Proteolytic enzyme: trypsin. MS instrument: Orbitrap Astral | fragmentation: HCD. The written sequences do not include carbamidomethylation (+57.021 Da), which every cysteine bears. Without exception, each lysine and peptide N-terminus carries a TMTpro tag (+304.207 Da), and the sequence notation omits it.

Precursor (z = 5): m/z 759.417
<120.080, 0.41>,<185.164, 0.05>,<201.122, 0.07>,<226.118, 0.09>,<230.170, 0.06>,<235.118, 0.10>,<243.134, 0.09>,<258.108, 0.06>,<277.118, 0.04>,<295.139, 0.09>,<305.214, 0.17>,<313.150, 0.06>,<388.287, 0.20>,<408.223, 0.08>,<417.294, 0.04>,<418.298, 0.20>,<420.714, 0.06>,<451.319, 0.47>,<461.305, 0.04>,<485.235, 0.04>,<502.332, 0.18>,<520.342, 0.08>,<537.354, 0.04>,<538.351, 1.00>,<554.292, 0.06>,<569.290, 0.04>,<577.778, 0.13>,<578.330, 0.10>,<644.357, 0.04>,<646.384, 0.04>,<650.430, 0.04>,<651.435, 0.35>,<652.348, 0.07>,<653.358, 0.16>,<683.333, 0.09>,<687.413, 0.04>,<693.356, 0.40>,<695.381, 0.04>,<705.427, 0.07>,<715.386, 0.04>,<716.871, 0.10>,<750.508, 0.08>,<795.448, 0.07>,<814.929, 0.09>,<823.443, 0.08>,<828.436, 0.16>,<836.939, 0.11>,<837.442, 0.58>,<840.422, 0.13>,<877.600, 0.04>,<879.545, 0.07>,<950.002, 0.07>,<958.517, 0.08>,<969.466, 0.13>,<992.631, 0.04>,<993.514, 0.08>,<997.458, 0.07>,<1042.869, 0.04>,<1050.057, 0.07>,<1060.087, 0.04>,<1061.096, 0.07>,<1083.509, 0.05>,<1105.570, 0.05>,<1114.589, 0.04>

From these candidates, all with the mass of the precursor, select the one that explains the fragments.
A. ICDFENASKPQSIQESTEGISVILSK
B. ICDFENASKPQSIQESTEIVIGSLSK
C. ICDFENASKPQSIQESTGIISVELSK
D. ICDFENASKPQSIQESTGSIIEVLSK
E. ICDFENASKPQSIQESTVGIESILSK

Option D.

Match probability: 0.99
Matched peaks:
120.08 imm(F)
201.12 internal SI
226.12 internal PQ
243.13 internal IE
258.11 internal QE
277.12 internal FE
295.14 internal PQS-H2O
305.21 cleaved tag
313.15 internal PQS
418.30 b1
451.32 y1
520.34 y2-H2O
538.35 y2
554.29 internal PQSIQ
578.33 b2
651.44 y3
683.33 internal PQSIQE
693.36 b3
750.51 y4
828.44 b9-H2O++
837.44 b9++
840.42 b4
879.55 y5
950.00 b11++
969.47 b5
992.63 y6
993.51 b12++
1050.06 b13++
1083.51 b6
1105.57 b14-NH3++